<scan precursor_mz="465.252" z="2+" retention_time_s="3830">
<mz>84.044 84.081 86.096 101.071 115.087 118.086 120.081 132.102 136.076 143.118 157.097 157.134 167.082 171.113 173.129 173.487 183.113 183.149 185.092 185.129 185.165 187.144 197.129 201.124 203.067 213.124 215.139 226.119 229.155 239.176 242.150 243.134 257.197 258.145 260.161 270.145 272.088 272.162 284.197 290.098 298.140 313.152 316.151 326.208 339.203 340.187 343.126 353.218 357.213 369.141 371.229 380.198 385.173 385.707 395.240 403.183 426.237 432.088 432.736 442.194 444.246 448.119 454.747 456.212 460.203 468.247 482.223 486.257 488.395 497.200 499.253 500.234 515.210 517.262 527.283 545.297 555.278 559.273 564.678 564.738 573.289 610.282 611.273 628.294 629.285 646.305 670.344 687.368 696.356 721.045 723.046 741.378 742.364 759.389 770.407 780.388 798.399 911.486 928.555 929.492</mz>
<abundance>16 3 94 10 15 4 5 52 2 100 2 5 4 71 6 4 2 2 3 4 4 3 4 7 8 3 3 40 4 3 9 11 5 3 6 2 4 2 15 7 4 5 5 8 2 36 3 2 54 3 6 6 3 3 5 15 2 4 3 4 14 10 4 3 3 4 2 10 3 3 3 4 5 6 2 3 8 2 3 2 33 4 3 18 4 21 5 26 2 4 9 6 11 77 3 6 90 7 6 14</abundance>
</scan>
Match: AVLSDSPQL (prob. 0.99)
Modifications: none | Chemical formula: C40H68N10O15 | Calculated monoisotopic mass: 928.4866 Da | Matched intensity: 80% | Bonds covered: 7 of 8 | Organism: Homo sapiens | Measured neutral mass: 928.489 Da | Order not shown by the fragments: A1-V2
Assignments:
  132.102 y1
  260.161 y2
  357.213 y3
  444.246 y4
  559.273 y5
  646.305 y6
  759.389 y7
  171.113 b2
  284.197 b3
  371.229 b4
  486.257 b5
  573.289 b6
  670.344 b7
  798.399 b8
  242.150 y2-H2O
  243.134 y2-NH3
  339.203 y3-H2O
  340.187 y3-NH3
  426.237 y4-H2O
  628.294 y6-H2O
  741.378 y7-H2O
  742.364 y7-NH3
  353.218 b4-H2O
  468.247 b5-H2O
  555.278 b6-H2O
  780.388 b8-H2O
  143.118 a2
  545.297 a6
  770.407 a8
  929.492 parent
  157.097 int. SP-CO
  167.082 int. SP-H2O
  173.129 int. LS-CO
  183.113 int. LS-H2O
  185.092 int. SP
  201.124 int. LS
  203.067 int. SD
  226.119 int. PQ
  272.088 int. SDS-H2O
  290.098 int. SDS
  298.140 int. LSD-H2O
  313.152 int. SPQ
  316.151 int. LSD
  403.183 int. LSDS
  84.044 Imm-Q-NH3
  86.096 Imm-L/I
  101.071 Imm-Q

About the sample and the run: The specimen is from Homo sapiens. Experimental condition: run type: fraction series; strain: SK-N-MC expressing HLA-A*02:01; material: cells; health: Ewing sarcoma; treatment: untreated; extract: HLA class I peptides (bb7.2 immunoprecipitation); fraction: 7. Proteolytic digestion was not part of the sample preparation. Mass spectrometer used: Orbitrap Fusion.